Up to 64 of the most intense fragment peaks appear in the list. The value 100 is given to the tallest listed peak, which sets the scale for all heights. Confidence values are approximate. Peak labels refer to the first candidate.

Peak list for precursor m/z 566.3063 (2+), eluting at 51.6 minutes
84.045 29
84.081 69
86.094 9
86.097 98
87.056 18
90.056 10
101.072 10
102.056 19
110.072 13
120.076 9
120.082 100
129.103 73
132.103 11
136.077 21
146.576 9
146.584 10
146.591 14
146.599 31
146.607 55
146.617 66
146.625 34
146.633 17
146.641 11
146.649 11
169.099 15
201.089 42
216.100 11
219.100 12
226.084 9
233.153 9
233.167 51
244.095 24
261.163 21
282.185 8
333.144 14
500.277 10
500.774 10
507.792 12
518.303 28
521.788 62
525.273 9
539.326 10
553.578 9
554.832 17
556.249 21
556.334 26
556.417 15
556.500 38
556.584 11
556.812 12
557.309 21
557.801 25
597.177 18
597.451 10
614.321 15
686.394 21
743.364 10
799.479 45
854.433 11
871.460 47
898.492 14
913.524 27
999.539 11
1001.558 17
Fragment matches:
- y1 +A, 90.06
- y2 +E, 219.10
- y3 +N, 333.14
- y6 +PAL, 614.32
- y7 +E, 743.36
- y8 +K, 871.46
- b2 +FL, 261.16
- b4 +KE, 518.30
- b6 +PA, 686.39
- b7 +L, 799.48
- b8 +N, 913.52
- b9^2 +E, 521.79
- y2-H2O, 201.09
- y8-NH3, 854.43
- a2, 233.17
- prec-H2O^2, 557.31
- prec-NH3^2, 557.80
- internal-PA, 169.10
- internal-NE-CO, 216.10
- internal-NE-H2O, 226.08
- internal-NE, 244.10
- internal-PAL, 282.19
- internal-PALNE, 525.27
- Imm-E-H2O, 84.05
- Imm-K-NH3, 84.08
- Imm-L/I, 86.10
- Imm-N, 87.06
- Imm-E, 102.06
- Imm-F, 120.08
Putative peptide: FLKEPALNEA [near certain, 99%]
Modified residues: none | Theoretical neutral mass: 1130.5972 Da | Precursor error: +0.8 ppm | Explained intensity: 56% | Cleavages seen: 7 of 9 | Stretches of unproven order: F1-L2, P5-A6

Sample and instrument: Taxon: Homo sapiens. Recorded for this sample: run type: fraction series; strain: SK-N-MC expressing HLA-A*02:01; material: cells; health: Ewing sarcoma; treatment: interferon gamma; dose: 100 IU/mL; time: 24 h; extract: HLA class I peptides (bb7.2 immunoprecipitation); fraction: 7. The peptides went into the measurement without being digested by a protease. Acquisition: HCD on Orbitrap Fusion.